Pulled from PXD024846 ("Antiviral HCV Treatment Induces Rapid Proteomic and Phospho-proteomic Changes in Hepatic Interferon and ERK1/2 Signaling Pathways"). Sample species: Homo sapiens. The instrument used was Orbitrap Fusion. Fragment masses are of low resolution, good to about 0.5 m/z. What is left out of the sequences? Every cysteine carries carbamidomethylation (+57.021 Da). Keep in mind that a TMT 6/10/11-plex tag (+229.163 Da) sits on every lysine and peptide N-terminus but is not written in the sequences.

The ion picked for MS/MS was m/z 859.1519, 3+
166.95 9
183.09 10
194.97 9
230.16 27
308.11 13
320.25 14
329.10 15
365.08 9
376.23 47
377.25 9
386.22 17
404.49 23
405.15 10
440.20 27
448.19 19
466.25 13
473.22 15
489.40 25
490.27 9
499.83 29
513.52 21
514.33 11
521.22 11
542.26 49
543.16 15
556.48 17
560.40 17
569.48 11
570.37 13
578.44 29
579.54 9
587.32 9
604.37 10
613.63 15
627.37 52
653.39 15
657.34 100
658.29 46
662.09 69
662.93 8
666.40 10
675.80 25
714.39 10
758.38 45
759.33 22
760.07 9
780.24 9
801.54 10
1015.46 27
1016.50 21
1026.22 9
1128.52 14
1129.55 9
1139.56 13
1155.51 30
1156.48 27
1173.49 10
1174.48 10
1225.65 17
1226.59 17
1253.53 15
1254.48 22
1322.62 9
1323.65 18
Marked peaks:
657.34: y4
662.09: y11²⁺
627.37: b9²⁺
542.26: b3-H3PO4 or y3-H2O
376.23: y1
658.29: y4 iso1
758.38: y5
1155.51: b9-H3PO4
578.44: b9-H3PO4²⁺
1156.48: b9-H3PO4 iso1
1015.46: y8
440.20: b6²⁺
489.40: y2
675.80: b10²⁺ or b11-H3PO4²⁺
759.33: y5 iso1
1016.50: y8 iso1
386.22: b1
1225.65: y10
560.40: y3
613.63: y10²⁺
329.10: y4²⁺
473.22: b2
1253.53: b9
1128.52: y9
320.25: b4-H3PO4²⁺
1139.56: b8
570.37: b8²⁺
521.22: b8-H3PO4²⁺
1322.62: y11 or a10
1129.55: y9 iso1
490.27: y2 iso1
377.25: y1 iso1
Interpretation: RSS[Phospho]PAAFINPPIGTVTPALK
Conf.: 0.90
Competing matches: RS[Phospho]SPAAFINPPIGTVTPALK 0.10
These differ only in where the modification sits.
Modified residues: phosphorylation on S3; Calculated monoisotopic mass: 2574.4341 Da; Precursor mass error: -0.1 ppm; Intensity explained: 66%; Organism: Homo sapiens; Stretches of unproven order: S3-A6, F7-I8, G13-V15